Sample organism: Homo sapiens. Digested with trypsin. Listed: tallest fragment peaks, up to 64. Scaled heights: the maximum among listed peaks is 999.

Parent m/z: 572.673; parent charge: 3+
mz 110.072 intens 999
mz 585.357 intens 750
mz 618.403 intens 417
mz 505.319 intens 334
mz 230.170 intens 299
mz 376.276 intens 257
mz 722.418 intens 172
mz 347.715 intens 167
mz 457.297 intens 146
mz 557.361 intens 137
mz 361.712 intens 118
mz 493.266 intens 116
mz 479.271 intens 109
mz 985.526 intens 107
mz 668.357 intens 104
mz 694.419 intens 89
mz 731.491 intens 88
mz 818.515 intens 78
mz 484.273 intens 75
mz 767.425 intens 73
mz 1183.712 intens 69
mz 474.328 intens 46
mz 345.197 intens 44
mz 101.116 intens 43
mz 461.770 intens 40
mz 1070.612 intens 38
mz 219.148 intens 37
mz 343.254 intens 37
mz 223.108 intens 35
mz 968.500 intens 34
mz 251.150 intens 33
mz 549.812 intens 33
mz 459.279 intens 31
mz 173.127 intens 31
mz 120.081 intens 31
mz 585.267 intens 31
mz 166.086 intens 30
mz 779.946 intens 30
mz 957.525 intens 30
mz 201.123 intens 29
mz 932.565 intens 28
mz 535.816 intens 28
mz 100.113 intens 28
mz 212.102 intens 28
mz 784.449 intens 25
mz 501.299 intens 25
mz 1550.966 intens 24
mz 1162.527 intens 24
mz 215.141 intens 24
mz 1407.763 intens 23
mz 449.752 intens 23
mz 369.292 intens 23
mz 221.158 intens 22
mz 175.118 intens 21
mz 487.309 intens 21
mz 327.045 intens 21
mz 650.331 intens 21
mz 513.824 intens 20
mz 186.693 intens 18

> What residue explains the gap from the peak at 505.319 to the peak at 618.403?
The interval measures 113.084 and matches leucine or isoleucine (L/I), residue mass 113.084.

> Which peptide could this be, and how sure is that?
[TMT6plex]-DRPSVNSILEK[TMT6plex] (confidence 0.99)

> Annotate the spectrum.
| m/z | ion |
|---|---|
| 618.403 | y3 |
| 505.319 | y2 |
| 230.170 | cleaved tag |
| 376.276 | y1 |
| 493.266 | b7++ |
| 985.526 | b7 |
| 668.357 | b4-NH3 |
| 731.491 | y4 |
| 818.515 | y5 |
| 484.273 | b2-NH3 |
| 767.425 | b5-NH3 |
| 345.197 | b1 |
| 968.500 | b7-NH3 |
| 251.150 | b2++ |
| 549.812 | b8++ |
| 932.565 | y6 |
| 784.449 | b5 |
| 501.299 | b2 |
| 449.752 | b6++ |
| 487.309 | y2-H2O |

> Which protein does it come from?
Serine/threonine-protein kinase Nek1 (NEK1, Q96PY6), residues 245 to 255.

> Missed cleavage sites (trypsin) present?
No.

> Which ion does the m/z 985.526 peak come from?
m/z: 985.526 | Ion: b7 | Description: the first 7 residues (DRPSVNS), charge 1+